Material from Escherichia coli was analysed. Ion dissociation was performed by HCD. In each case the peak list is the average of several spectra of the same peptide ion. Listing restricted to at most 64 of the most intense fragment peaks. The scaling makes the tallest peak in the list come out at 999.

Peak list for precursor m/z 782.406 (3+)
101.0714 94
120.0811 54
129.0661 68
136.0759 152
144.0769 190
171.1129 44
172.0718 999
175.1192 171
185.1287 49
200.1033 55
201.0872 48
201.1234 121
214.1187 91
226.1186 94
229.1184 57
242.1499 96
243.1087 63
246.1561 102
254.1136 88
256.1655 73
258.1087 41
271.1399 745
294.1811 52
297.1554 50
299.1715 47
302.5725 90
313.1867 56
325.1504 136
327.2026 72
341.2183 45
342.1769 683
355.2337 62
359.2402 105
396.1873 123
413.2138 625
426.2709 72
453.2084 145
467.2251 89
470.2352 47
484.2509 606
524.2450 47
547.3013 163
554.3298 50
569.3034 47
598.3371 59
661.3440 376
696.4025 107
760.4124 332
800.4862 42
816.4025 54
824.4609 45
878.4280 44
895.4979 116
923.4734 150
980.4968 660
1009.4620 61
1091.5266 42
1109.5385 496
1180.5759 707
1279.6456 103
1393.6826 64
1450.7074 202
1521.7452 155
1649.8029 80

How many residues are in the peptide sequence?
The peptide is 23 residues long.

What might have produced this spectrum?
(carb)-QVAAALVQAGNVAEGYVNGMLAR (99%)

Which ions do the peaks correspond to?
101.0714 Imm-Q, 129.0661 internal AG, 136.0759 Imm-Y, 144.0769 a1, 171.1129 internal VA, 172.0718 b1, 175.1192 y1, 185.1287 internal AL, 200.1033 internal QA, 201.0872 internal AE, 214.1187 internal NV, 242.1499 internal VAA, 243.1087 internal AGN, 246.1561 y2, 254.1136 b2-17, 256.1655 internal AAL, 258.1087 internal AEG, 271.1399 b2, 299.1715 internal VQA, 313.1867 internal VAAA, 325.1504 b3-17, 327.2026 internal AAAL, 341.2183 internal LVQ, 342.1769 b3, 355.2337 internal AALV, 359.2402 y3, 396.1873 b4-17, 413.2138 b4, 467.2251 b5-17, 484.2509 b5, 547.3013 y5, 661.3440 y6, 696.4025 b7, 760.4124 y7, 816.4025 y16-18^2, 824.4609 b8, 895.4979 b9, 923.4734 y8, 980.4968 y9, 1091.5266 y10-18, 1109.5385 y10, 1180.5759 y11, 1279.6456 y12, 1393.6826 y13, 1450.7074 y14, 1521.7452 y15, 1649.8029 y16

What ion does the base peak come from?
The peak at m/z 172.0718 is assigned to b1, which represents the first residue (Q), charge 1+.

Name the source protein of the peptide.
Multiphosphoryl transfer protein (fruB, P69811), residues 24 to 46.

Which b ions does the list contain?
b1, b2, b3, b4, b5, b7, b8 and b9.